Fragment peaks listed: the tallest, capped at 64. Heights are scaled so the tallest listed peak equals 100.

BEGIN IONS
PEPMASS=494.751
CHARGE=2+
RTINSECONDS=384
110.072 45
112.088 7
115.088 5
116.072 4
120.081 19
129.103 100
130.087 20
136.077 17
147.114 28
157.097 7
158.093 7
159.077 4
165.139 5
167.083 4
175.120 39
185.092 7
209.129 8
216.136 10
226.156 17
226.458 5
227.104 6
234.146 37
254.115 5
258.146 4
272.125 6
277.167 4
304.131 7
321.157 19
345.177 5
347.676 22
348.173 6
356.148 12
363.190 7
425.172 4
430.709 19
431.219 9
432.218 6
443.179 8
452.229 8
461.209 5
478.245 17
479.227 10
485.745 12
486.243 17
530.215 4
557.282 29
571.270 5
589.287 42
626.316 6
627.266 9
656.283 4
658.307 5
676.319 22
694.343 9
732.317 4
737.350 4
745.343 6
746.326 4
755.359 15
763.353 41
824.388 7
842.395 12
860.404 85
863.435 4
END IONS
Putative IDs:
1. KPSSPEESK	very strong, 99%
Modified residues: none
Monoisotopic mass: 987.4873 Da
Order not fixed by the main ion series: P5-E6
Peaks accounted for:
129.10 y1-H2O
130.09 y1-NH3
147.11 y1
157.10 internal PS-CO
167.08 internal PS-H2O
185.09 internal PS
209.13 b2-NH3
216.14 y2-H2O
226.16 b2
227.10 internal PE
234.15 y2
254.12 internal PSS-H2O
272.13 internal PSS
345.18 y3-H2O
356.15 internal PEE
363.19 y3
430.71 y8^2+
443.18 internal SPEE
485.75 prec-H2O^2+
486.24 prec-NH3^2+
571.27 y5-H2O
589.29 y5
626.32 b6
627.27 internal PSSPEE
658.31 y6-H2O
676.32 y6
737.35 b7-H2O
745.34 y7-H2O
746.33 y7-NH3
755.36 b7
763.35 y7
824.39 b8-H2O
842.40 b8
860.40 y8

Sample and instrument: The proteins were cleaved with trypsin. Spectra were acquired by HCD fragmentation.